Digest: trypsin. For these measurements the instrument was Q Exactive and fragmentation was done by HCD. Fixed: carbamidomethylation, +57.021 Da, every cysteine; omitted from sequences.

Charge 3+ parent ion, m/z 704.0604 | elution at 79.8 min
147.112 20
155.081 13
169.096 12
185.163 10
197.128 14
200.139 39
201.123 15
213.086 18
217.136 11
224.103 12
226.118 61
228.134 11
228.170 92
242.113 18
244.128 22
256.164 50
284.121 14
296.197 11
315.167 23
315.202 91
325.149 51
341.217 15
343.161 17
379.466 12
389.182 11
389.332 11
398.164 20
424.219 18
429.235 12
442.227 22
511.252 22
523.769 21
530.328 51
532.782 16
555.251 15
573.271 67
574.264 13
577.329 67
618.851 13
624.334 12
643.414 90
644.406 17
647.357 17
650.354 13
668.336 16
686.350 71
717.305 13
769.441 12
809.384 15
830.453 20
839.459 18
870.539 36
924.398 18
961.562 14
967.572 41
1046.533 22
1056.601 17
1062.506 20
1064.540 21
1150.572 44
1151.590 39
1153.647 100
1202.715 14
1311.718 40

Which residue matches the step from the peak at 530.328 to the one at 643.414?
Gap 113.086: leucine or isoleucine (L/I), residue mass 113.084.

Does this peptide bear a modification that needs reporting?
No.

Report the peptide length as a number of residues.
Peptide length = 21 residues.

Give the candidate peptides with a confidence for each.
PGSTVMLLGTPDANLISKPAK (0.90)

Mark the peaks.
{"y1": 147.112, "b2": 155.081, "int PA": 169.096, "y2-H2O": 200.139, "y2-NH3": 201.123, "int PD": 213.086, "b3-H2O": 224.103, "int NL": 228.134, "b3": 242.113, "int PDA": 284.121, "a4": 315.167, "y3": 315.202, "b4-H2O": 325.149, "int NLI": 341.217, "b4": 343.161, "int PDAN": 398.164, "b5-H2O": 424.219, "b5": 442.227, "int PDANL": 511.252, "y5": 530.328, "b6-H2O": 555.251, "b6": 573.271, "y11 2+": 577.329, "y12-H2O 2+": 618.851, "int PDANLI": 624.334, "y6": 643.414, "y13-H2O 2+": 647.357, "b7-H2O": 668.336, "b7": 686.350, "y15 2+": 769.441, "y8": 870.539, "y10": 1056.601, "b12-H2O": 1151.590, "y11": 1153.647, "y13": 1311.718}

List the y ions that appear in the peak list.
y1, y3, y5, y6, y8, y10, y11, y13 and y15.